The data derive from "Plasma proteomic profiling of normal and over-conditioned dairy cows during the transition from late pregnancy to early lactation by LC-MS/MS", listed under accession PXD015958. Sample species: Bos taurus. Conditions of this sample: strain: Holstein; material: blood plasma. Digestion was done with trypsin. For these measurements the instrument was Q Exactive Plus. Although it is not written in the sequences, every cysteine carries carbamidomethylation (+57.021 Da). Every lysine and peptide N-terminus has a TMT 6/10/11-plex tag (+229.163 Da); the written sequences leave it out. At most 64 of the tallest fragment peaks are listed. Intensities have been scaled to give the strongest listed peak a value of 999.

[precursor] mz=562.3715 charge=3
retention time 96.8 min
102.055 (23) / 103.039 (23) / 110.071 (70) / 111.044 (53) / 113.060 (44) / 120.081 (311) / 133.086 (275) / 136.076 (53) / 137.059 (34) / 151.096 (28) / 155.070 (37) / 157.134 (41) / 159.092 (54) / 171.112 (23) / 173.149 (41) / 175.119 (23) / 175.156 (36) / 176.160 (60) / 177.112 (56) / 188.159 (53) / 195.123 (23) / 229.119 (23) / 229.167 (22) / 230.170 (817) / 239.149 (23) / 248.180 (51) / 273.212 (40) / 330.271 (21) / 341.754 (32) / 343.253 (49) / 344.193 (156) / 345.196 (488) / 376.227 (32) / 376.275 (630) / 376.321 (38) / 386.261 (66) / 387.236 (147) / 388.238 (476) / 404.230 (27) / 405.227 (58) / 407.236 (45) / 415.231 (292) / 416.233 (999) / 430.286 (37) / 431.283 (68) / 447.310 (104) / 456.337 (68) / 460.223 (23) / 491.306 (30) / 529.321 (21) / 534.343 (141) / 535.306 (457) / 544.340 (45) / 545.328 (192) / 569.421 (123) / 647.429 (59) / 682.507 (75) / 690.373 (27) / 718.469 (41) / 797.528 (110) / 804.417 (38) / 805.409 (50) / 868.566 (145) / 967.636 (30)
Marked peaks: intact tag = 230.170; y1 = 376.275; b6 = 868.566; y3 = 534.343; b3 = 569.421; b5 = 797.528; y2 = 447.310; b4 = 682.507; b2 = 456.337; y4 = 647.429; b1 = 343.253; y5 = 718.469; y2-NH3 = 430.286; b7 = 967.636
Putative peptide: LILLN(deam)AVALSAK [almost certain]
Chemical formula: C73[13C]8H143N15[15N]2O20
Measured neutral mass: 1684.093 Da
Order taken from the database: none